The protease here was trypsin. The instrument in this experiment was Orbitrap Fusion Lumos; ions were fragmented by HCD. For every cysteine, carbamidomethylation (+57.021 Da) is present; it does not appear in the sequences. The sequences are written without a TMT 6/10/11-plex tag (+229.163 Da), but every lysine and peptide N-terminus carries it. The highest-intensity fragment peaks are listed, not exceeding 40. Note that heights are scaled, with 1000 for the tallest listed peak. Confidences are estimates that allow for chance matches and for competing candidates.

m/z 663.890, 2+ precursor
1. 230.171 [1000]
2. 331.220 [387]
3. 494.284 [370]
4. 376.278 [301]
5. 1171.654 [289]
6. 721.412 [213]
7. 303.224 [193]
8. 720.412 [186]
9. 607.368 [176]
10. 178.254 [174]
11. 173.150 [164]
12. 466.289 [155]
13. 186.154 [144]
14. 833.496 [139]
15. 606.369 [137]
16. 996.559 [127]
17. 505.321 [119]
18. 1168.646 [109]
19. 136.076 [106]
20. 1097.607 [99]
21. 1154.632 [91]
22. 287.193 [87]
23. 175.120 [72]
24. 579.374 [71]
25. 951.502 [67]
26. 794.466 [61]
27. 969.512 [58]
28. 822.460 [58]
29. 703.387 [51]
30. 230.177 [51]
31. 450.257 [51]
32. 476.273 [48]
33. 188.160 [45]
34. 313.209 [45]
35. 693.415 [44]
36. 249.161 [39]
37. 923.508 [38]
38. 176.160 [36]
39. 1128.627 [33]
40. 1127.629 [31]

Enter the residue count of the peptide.
It has 7 residues.

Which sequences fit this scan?
TYLNTEK
Confidence in the match: 0.99
Also possible: none in contention

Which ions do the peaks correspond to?
136.076,imm. Y
230.171,tag ion
303.224,a1
331.220,b1
376.278,y1
466.289,a2
476.273,b2-H2O
494.284,b2
505.321,y2
579.374,a3
606.369,y3
607.368,b3
693.415,a4
720.412,y4
721.412,b4
794.466,a5
822.460,b5
833.496,y5
923.508,a6
951.502,b6
996.559,y6